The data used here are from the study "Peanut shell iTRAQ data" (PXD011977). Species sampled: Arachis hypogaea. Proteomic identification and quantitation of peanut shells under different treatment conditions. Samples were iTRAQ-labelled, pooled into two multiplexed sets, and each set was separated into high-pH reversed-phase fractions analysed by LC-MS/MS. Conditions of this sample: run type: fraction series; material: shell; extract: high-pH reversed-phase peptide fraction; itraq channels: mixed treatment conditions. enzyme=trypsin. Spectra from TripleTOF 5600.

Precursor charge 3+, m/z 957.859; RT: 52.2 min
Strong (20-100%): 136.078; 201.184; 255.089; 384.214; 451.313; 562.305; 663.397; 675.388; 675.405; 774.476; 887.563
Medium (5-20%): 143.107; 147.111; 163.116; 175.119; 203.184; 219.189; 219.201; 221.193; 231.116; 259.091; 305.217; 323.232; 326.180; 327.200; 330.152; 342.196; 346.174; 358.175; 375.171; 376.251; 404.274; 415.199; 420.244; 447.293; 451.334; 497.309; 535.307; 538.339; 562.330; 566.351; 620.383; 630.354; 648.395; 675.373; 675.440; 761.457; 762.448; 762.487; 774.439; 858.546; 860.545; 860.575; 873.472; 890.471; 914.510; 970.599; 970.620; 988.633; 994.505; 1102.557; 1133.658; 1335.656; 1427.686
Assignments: y1 +K[+304.2054] (451.313), y2 +D (566.351), y3 +P (663.397), y4 +V (762.487), b1 +[+304.2054]-A (376.251), b2 +A (447.293), b3 +D (562.305), b4 +L (675.405), b5 +V (774.476), b6 +I (887.563), y5-NH3 (858.546), b7-H2O (970.599), b8-H2O (1133.658), imm(Y) (136.078), cleaved tag (305.217)
What it could be:
#1 [+304.2054]-AADLVITYLNSSSENNIVPDK[+304.2054] - 0.90
Modifications: an iTRAQ 8-plex tag on the N-terminus and an iTRAQ 8-plex tag on K21 | Chemical formula: C112[13C]14H207N31[15N]2O42 | Matched intensity: 42% | Bond coverage: 10 of 20 | Residues whose order the peaks leave open: T7-I17